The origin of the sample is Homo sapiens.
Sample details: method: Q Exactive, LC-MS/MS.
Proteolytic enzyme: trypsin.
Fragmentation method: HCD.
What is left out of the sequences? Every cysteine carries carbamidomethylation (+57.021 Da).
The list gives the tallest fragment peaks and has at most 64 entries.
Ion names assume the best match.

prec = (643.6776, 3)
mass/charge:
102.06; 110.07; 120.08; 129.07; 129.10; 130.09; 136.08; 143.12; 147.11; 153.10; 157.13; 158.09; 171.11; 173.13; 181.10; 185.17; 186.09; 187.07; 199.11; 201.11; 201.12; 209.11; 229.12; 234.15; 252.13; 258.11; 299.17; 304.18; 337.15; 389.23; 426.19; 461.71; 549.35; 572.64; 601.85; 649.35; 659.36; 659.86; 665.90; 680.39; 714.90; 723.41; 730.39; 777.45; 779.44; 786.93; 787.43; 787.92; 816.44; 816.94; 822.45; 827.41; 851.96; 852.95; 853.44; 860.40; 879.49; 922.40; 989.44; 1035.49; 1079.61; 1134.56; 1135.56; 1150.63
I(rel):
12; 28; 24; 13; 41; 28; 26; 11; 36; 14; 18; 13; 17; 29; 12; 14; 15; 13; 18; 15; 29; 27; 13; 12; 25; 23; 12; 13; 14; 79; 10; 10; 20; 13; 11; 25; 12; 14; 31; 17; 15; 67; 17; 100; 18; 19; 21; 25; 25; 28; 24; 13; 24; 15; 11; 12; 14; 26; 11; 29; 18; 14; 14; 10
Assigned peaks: 777.45 is y6 | 389.23 is y6++ | 723.41 is y13++ | 129.10 is y1-H2O | 147.11 is y1 | 665.90 is y12++ | 1035.49 is b11-H2O | 130.09 is y1-NH3 | 816.94 is y15++ isotope | 922.40 is b10-H2O | 787.92 is y14++ | 816.44 is y15++ | 851.96 is y16++ | 120.08 is immonium F | 258.11 is int(AGE) | 549.35 is y4 | 199.11 is a2 | 680.39 is y5 | 714.90 is y13-NH3++ | 1135.56 is b12-H2O isotope | 1134.56 is b12-H2O | 337.15 is b4-H2O | 187.07 is int(GE) | 129.07 is int(AG) | 102.06 is a1 | 461.71 is b10-H2O++ | 426.19 is b9-H2O++
Leading candidate: EPAGEN[+0.9840]GGRALVPMFVRK (prob. 99%)
Molecular formula: C84H137N25O25S; Monoisotopic mass: 1927.9938 Da; Precursor error: +8.9 ppm; Intensity explained: 55%; Organism: Homo sapiens; Observed mass: 1928.011 Da; Residues whose order the peaks leave open: E1-P2, G7-V12, F15-R17